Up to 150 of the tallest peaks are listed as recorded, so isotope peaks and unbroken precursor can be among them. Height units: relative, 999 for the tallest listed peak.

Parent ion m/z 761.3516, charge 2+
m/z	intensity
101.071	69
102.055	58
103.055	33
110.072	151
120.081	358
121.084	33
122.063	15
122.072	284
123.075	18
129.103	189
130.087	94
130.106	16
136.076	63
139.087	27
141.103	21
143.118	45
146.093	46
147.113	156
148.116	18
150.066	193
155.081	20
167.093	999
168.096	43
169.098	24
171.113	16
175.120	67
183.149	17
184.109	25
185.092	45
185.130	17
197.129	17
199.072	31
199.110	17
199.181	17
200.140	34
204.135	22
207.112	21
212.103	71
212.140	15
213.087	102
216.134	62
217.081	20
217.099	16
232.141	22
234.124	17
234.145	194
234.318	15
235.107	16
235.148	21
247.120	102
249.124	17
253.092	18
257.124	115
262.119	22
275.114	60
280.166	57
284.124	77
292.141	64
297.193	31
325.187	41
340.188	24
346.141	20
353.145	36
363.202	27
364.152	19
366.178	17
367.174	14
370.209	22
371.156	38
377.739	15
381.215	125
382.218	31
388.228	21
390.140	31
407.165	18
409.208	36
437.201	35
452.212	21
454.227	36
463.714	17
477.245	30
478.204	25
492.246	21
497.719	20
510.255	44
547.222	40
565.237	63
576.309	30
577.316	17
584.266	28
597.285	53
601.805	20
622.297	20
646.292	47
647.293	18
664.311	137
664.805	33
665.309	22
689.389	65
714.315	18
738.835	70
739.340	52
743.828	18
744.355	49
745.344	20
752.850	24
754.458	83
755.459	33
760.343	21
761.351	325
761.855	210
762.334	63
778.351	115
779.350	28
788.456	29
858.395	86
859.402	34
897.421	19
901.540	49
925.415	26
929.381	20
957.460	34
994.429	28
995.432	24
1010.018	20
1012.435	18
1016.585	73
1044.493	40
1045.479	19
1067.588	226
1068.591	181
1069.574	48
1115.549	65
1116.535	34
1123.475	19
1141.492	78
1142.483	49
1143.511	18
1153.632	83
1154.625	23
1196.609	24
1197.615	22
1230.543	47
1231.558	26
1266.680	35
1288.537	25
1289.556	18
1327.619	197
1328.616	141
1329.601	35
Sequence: [+57.0215]-HPDASVNFSEFSK (confidence 50%); H[+57.0215]PDASVNFSEFSK (confidence 40%)
The doubt is over which residue is modified.
Organism: Homo sapiens
Measured neutral mass: 1520.689 Da
Peak labels for the first candidate:
- 102.055: imm(E)
- 110.072: imm(H)
- 120.081: imm(F)
- 121.084: imm(F) isotope
- 129.103: y1-H2O
- 130.087: y1-NH3
- 130.106: y1-H2O isotope
- 147.113: y1
- 148.116: y1 isotope
- 167.093: a1
- 168.096: a1 isotope
- 185.092: internal PD-CO
- 199.072: internal SE-H2O
- 207.112: internal FS-CO
- 213.087: internal PD
- 216.134: y2-H2O
- 217.081: internal SE
- 217.099: internal FS-H2O
- 234.124: internal NF-CO
- 234.145: y2
- 235.107: internal FS
- 235.148: y2 isotope
- 262.119: internal NF
- 284.124: internal PDA
- 292.141: b2
- 346.141: internal FSE-H2O
- 363.202: y3-H2O
- 364.152: internal FSE
- 371.156: internal PDAS
- 381.215: y3
- 382.218: y3 isotope
- 407.165: b3
- 478.204: b4
- 492.246: y4-H2O
- 497.719: b9-H2O++
- 510.255: y4
- 547.222: b5-H2O
- 565.237: b5
- 584.266: internal PDASVN
- 597.285: y5
- 646.292: b6-H2O
- 647.293: b6-H2O isotope
- 664.311: b6
- 665.309: b6 isotope
- 744.355: y6
- 752.850: precursor-NH3++
- 761.351: precursor++
- 761.855: precursor++ isotope
- 778.351: b7
- 779.350: b7 isotope
- 858.395: y7
- 859.402: y7 isotope
- 897.421: a8
- 925.415: b8
- 957.460: y8
- 994.429: b9-H2O
- 995.432: b9-H2O isotope
- 1012.435: b9
- 1044.493: y9
- 1115.549: y10
- 1123.475: b10-H2O
- 1141.492: b10
- 1230.543: y11
- 1288.537: b11
- 1327.619: y12
- 1328.616: y12 isotope

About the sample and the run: The study covers Escherichia coli and Homo sapiens. Digestion enzyme: trypsin. Fragment ions were generated by HCD.